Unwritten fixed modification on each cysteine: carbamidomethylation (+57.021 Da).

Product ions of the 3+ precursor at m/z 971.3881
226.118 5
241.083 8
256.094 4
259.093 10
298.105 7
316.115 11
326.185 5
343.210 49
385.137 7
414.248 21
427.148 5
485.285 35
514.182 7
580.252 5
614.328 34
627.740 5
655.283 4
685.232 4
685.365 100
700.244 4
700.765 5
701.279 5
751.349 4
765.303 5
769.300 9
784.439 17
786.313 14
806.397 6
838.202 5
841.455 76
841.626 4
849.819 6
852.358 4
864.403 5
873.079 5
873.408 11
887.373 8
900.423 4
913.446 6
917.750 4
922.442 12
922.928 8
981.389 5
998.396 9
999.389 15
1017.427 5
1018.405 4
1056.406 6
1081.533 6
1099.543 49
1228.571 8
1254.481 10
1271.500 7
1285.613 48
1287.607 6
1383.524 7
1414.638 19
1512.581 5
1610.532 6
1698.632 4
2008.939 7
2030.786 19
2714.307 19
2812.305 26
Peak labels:
343.210: y3
414.248: y4
485.285: y5
614.328: y6
685.365: y7
784.439: y8
841.455: y9
1099.543: y11
1228.571: y12
1285.613: y13
1414.638: y14
655.283: b7
786.313: b8
887.373: b9
326.185: y3-NH3
1081.533: y11-H2O
580.252: b6-H2O
769.300: b8-NH3
998.396: b10-H2O
999.389: b10-NH3
1056.406: b11-NH3
1271.500: b13-H3PO4
1610.532: b15-NH3
765.303: b15-H3PO4 2+
241.083: internal EE-H2O
259.093: internal EE
298.105: internal EEG-H2O
316.115: internal EEG
Sequences that fit: {"QAHSSSGMTEGS[Phospho]EEEGEEEGVAEAAPAR": "confident, 99%"}
Modifications: phosphorylation on S12
Molecular formula: C111H175N34O54PS
Precursor mass error: -0.9 ppm
Share of listed intensity explained: 70%
Backbone bonds with an ion: 14 of 27
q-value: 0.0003
Protein: Zinc finger protein 646 (ZNF646, O15015)
Protein's organism: Homo sapiens
Measured neutral mass: 2911.142 Da
Residues the ladder does not order: Q1-G7, E10-E14, P26-R28

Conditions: Source organism: Homo sapiens. The peptides come from proteins digested with trypsin. The measurements were made on Q Exactive HF-X. Multiply charged fragments may be listed at their singly charged m/z, since the data were charge-deconvoluted.